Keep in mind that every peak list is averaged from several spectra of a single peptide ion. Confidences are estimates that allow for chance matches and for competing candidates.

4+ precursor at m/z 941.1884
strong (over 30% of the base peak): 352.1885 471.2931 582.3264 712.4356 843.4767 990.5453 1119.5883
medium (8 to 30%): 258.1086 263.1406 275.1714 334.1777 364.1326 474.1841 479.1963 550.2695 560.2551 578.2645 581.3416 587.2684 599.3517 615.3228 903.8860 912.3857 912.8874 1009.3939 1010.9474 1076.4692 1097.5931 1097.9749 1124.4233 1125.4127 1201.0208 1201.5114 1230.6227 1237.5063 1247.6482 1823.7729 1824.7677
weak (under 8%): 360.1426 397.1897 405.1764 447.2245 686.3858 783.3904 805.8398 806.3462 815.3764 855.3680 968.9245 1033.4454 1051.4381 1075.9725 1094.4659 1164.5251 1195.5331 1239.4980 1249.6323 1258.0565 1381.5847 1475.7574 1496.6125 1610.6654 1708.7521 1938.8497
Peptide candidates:
#1 YSMPVPMMNIIN[+0.9840]GGEHADN[+0.9840]NVDIQEFMIQPVGAK (40%)
#2 YSMPVPMMNIIN[+0.9840]GGEHADNN[+0.9840]VDIQEFMIQPVGAK (40%)
#3 YSMPVPMMNIINGGEHADN[+0.9840]N[+0.9840]VDIQEFMIQPVGAK (5%)
Localization is not certain.
Protein match: Enolase (eno, P0A6P9)
Organism: Escherichia coli
Assigned peaks, taking the likeliest candidate: 275.17 y3, 471.29 y5, 599.35 y6, 712.44 y7, 843.48 y8, 990.55 y9, 1119.59 y10, 1247.65 y11, 1475.76 y13, 479.20 b4, 578.26 b5, 1051.44 b9, 1164.53 b10, 1094.47 b20^2, 1201.51 b22^2, 1258.06 b23^2, 582.33 y6-NH3, 1230.62 y11-NH3, 615.32 y11-H2O^2, 364.13 b3-H2O, 560.26 b5-H2O, 550.27 a5, 258.11 int. QE, 360.14 int. PMM, 405.18 int. QEF, 474.18 int. PMMN, 587.27 int. PMMNI

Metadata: Sample organism: Escherichia coli. The data were collected using HCD fragmentation.